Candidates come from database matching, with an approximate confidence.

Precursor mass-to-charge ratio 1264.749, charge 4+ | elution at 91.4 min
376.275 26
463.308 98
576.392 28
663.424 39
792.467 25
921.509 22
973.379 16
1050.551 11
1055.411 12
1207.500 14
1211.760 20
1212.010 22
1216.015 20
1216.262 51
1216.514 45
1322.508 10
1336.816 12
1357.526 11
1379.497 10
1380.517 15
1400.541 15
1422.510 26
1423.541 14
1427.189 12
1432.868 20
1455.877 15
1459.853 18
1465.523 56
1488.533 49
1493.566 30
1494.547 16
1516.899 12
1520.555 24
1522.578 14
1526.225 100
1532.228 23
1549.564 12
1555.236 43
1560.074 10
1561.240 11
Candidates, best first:
1. (tmt)-K(tmt)RDS(ph)ES(ph)S(ph)NNNDYNEEYDEDDDEQEEEEEEESLSK(tmt) (confidence 0.75)
Assignments: 376.275 is y_1, 463.308 is y_2, 576.392 is y_3, 663.424 is y_4, 792.467 is y_5, 921.509 is y_6, 973.379 is b_11++, 1050.551 is y_7, 1322.508 is b_16++

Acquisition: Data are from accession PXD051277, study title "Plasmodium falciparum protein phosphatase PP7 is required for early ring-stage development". Species sampled: Plasmodium falciparum 3D7. Sample conditions: strain: 3D7 DiCre PP7-HA:loxP; material: schizonts (saponin-lysed parasite pellet); medium: RPMI 1640 with Albumax II in human erythrocytes; extract: SMOAC phosphopeptide enrichment, basic reversed-phase fractionation; tmt channels: vehicle (DMSO) vs rapamycin-induced PP7 disruption, 5 each; fraction: fraction 4. Proteolysis: trypsin. Mass spectrometer Orbitrap Eclipse, fragmentation CID.